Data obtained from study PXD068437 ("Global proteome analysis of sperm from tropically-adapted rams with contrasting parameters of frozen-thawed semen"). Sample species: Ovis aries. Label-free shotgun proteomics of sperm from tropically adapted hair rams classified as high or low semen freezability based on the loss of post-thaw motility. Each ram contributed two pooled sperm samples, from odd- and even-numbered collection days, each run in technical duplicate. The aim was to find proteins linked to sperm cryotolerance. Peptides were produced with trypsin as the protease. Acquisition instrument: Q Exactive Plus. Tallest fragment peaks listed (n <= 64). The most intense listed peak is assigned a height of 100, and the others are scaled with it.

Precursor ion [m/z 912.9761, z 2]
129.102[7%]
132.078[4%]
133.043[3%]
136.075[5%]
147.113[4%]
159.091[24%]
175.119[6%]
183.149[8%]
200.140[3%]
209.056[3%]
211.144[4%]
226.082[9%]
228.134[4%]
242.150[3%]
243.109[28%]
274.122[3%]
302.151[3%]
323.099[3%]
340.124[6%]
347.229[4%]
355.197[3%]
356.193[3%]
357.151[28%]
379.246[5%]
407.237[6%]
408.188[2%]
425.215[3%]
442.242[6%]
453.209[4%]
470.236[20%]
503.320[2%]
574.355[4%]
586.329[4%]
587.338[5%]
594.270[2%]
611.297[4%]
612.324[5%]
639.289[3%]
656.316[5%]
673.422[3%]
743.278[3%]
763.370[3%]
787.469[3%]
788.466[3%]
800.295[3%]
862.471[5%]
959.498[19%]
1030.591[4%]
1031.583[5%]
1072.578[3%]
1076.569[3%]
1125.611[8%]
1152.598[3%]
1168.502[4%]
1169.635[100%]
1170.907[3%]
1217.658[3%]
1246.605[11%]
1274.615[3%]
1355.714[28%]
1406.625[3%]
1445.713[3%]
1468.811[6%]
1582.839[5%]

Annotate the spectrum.
y1 = 175.119 | y7 = 763.370 | y9 = 959.498 | y10 = 1072.578 | y11 = 1169.635 | y12 = 1355.714 | y14 = 1582.839 | b2 = 243.109 | b3 = 357.151 | b4 = 470.236 | b5 = 656.316 | y3-NH3 = 356.193 | y11-NH3 = 1152.598 | b2-NH3 = 226.082 | b3-NH3 = 340.124 | b4-NH3 = 453.209 | b5-NH3 = 639.289 | a4 = 442.242 | int(PL-CO) = 183.149 | int(NL-CO) = 200.140 | int(PL) = 211.144 | int(NL) = 228.134 | int(PVSA) = 355.197 | W immonium = 159.091

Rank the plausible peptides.
NQNLWPLPVSAMTTPR - high